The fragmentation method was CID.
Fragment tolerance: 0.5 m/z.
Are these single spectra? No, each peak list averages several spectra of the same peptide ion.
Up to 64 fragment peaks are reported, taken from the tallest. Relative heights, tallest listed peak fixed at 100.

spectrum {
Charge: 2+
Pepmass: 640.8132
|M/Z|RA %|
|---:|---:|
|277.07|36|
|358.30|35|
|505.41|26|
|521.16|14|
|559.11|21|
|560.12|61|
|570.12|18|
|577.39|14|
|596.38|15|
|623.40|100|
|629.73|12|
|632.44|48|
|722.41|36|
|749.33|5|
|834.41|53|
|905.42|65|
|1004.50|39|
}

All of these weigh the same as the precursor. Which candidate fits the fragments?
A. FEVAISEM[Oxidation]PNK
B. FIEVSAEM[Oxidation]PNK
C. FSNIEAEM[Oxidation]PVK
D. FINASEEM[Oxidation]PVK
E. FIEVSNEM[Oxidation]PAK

A
The counts of b and y ions that match are 7 for A, 2 for B, 0 for C, 0 for D and 0 for E.

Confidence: secure, 99%
Peaks accounted for: {"277.07": "b2", "358.30": "y3", "505.41": "y4", "834.41": "y7", "905.42": "y8", "1004.50": "y9"}